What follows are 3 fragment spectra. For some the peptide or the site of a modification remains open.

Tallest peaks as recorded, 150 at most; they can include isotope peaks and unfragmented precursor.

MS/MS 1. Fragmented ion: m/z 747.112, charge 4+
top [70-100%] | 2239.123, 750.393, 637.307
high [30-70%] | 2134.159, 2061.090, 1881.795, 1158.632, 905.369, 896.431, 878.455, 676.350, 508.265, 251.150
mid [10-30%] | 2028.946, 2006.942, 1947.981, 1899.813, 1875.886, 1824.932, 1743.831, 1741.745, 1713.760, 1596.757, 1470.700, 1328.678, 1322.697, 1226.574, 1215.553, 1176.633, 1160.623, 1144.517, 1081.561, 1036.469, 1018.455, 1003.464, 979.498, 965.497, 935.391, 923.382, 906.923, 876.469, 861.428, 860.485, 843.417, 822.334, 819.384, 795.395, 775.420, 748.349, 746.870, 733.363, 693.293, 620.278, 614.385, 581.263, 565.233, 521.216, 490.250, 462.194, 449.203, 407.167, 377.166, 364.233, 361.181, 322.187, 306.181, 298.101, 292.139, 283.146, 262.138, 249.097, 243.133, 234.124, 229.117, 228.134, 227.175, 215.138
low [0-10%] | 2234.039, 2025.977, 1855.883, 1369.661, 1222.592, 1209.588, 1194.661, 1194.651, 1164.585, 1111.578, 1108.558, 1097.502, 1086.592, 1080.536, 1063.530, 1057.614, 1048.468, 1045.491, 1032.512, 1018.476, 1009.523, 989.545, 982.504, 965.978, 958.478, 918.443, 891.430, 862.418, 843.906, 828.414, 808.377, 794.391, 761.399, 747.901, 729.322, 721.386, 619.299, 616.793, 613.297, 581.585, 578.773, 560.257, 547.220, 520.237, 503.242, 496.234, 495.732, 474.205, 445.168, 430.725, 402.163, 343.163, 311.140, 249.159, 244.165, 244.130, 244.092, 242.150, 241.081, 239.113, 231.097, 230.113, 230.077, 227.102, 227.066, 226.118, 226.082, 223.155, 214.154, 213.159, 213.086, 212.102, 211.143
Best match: LHLQSTDYGNFLANEASPLTVSVIDDK and a potassium ion in place of a proton (+37.956 Da), position not fixed by the fragments, uncertain, 40%
Assigned peaks:
* 262.138 = y2 +DK
* 377.166 = y3 +D
* 490.250 = y4 +I
* 676.350 = y6 +SV
* 775.420 = y7 +V
* 876.469 = y8 +T
* 989.545 = y9 +L
* 1086.592 = y10 +P
* 1596.757 = y15
* 251.150 = b2 +LH
* 364.233 = b3 +L
* 795.395 = b7
* 958.478 = b8 +Y
* 1741.745 = b15
* 1899.813 = b17 +AS
* 244.130 = y2-H2O
* 1144.517 = y21-H2O^2+
* 1881.795 = b17-H2O
* 1097.502 = b20-NH3^2+
* 223.155 = a2
* 1713.760 = a15

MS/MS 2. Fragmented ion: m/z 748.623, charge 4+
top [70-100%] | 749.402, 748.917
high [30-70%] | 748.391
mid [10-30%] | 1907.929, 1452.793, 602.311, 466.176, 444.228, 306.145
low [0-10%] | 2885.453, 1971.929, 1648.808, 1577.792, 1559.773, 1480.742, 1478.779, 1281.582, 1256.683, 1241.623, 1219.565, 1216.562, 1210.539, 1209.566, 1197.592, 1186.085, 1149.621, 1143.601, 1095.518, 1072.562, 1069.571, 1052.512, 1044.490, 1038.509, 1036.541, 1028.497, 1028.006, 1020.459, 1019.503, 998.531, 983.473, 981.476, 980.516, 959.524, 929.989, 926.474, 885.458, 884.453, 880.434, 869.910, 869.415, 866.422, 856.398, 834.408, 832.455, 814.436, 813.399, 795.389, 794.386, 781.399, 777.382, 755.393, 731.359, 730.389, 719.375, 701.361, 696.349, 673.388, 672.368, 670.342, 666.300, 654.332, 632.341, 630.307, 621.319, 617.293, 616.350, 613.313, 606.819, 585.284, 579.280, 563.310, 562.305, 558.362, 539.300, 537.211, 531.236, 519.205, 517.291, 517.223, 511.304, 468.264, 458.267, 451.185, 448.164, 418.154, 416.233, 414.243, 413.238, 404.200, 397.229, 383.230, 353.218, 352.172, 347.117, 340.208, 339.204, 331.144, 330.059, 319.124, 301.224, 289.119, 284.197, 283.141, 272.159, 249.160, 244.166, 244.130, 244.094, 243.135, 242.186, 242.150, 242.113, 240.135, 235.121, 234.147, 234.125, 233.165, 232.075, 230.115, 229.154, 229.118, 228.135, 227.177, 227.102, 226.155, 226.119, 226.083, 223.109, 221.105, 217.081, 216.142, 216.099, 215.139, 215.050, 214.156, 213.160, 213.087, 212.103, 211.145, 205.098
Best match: not identified

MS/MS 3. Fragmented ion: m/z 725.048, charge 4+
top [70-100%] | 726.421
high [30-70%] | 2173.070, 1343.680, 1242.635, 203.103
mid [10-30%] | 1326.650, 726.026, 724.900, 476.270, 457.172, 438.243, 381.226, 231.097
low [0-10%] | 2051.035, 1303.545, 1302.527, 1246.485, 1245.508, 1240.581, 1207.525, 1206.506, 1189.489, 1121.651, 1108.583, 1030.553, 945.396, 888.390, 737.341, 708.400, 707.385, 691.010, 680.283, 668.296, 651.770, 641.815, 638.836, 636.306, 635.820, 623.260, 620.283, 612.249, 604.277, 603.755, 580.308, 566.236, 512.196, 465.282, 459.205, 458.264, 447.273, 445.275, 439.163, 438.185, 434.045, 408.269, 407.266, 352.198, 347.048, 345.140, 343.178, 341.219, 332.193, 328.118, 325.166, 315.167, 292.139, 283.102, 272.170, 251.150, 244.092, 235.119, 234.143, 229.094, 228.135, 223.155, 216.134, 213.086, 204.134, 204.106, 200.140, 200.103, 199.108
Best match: TENAGDQHGGGGGGGSGAAGGGGGENYDDPH(+57.02)K, outside chance, 25% / TENAGDQHGGGGGGGSGAAGGGGGENYD(+57.02)DPHK, outside chance, 5% / TENAGDQHGGGGGGGSGAAGGGGGENYDD(+57.02)PHK, outside chance, 5%
Assigned peaks under the best match:
* 438.243 = y3 +PH(+57.02)K
* 668.296 = y5 +DD
* 945.396 = y7 +NY
* 566.236 = y9^2+ +GE
* 1245.508 = y11 +GG
* 623.260 = y11^2+
* 1302.527 = y12 +G
* 651.770 = y12^2+
* 680.283 = y13^2+ +G
* 231.097 = b2 +TE
* 345.140 = b3 +N
* 213.086 = b2-H2O
* 328.118 = b3-NH3
* 203.103 = a2
* 200.103 = internal GAA
* 229.094 = internal GGGG
* 244.092 = internal AGD
* 204.106 = a2 isotope

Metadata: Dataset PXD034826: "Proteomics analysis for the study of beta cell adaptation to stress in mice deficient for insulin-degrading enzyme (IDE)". Derived from Mus musculus. The proteins underwent trypsin digestion. Spectra were acquired on timsTOF. Charge deconvolution was applied to those fragments whose charge was readable.